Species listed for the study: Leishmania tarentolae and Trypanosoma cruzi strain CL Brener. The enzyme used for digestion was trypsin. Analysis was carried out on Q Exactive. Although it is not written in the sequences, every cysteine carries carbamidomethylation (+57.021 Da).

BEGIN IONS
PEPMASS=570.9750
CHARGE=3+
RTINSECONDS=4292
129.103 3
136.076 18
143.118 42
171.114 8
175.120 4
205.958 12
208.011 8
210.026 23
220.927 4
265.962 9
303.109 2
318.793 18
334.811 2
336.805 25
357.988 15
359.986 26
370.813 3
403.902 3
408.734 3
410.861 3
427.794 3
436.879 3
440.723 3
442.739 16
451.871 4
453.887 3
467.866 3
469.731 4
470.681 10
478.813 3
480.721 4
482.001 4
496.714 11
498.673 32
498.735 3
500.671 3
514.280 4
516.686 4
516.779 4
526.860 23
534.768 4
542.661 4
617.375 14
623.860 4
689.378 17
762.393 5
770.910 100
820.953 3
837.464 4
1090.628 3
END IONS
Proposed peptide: AVYMRPGVGYGGLSKR - very likely, 90%
Chemical formula: C76H123N23O20S; Precursor error: -0.2 ppm; Neutral mass: 1709.903 Da
Ion assignments: 136.076 -> immonium Y; 143.118 -> a2; 171.114 -> b2; 175.120 -> y1; 514.280 -> y14^3+; 617.375 -> y6; 623.860 -> y12^2+; 689.378 -> y13^2+; 762.393 -> y14-NH3^2+; 770.910 -> y14^2+; 837.464 -> y8